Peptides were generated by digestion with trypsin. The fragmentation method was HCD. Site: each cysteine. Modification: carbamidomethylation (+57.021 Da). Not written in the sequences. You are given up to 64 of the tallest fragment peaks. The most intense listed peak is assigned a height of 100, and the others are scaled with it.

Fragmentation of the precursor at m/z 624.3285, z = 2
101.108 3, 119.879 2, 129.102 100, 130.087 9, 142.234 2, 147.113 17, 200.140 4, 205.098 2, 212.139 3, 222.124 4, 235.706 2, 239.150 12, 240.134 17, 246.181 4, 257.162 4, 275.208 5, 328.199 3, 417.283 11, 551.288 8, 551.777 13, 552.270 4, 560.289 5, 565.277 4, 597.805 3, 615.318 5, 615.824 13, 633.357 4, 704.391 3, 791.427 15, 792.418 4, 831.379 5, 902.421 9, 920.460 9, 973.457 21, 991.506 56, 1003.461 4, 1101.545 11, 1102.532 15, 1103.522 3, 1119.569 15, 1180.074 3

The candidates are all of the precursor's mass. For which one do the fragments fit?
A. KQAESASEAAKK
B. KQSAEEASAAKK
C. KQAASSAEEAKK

Option A. Totals of matched b and y ions: 18 for A, 13 for B and 12 for C.

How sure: secure
Labelled peaks:
y1 147.113
y2 275.208
y4 417.283
y6 633.357
y7 704.391
y8 791.427
y9 920.460
y10 991.506
y11 1119.569
y11++ 560.289
b2 257.162
b3 328.199
b6 615.318
b8 831.379
b9 902.421
b10 973.457
b11 1101.545
b11++ 551.288
y1-H2O 129.102
y1-NH3 130.087
y11-NH3 1102.532
y11-NH3++ 551.777
b2-H2O 239.150
b2-NH3 240.134
a1 101.108
prec-NH3++ 615.824
int. AK 200.140